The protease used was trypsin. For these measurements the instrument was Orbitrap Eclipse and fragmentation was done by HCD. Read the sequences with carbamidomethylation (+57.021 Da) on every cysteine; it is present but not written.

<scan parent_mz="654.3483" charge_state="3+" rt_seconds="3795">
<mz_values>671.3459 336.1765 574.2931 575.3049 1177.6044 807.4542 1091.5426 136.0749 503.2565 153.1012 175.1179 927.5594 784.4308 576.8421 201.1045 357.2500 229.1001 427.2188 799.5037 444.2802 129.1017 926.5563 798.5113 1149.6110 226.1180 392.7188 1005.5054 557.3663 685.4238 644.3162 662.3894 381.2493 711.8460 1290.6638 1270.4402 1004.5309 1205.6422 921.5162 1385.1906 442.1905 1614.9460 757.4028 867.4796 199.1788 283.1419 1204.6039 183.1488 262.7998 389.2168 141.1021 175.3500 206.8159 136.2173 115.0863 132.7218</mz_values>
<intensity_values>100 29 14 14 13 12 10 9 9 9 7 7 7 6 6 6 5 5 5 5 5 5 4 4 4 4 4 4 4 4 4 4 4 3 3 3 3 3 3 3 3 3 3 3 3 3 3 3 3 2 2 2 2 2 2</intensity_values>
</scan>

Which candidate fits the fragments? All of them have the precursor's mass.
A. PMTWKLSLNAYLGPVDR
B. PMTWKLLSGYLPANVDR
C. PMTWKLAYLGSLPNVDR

Select B (PMTWKLLSGYLPANVDR). Matches among the b and y ions: 6 for A, 13 for B and 6 for C.

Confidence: near certain
Assigned peaks:
- Imm-Y, 136.0749
- y1, 175.1179
- a2, 201.1045
- b2, 229.1001
- int. PAN, 283.1419
- y6(2+), 336.1765
- y3, 389.2168
- y7(2+), 392.7188
- y4, 503.2565
- y5, 574.2931
- b5, 644.3162
- y6, 671.3459
- b6, 757.4028
- y7, 784.4308
- y10, 1091.5426
- a10, 1149.6110
- b10, 1177.6044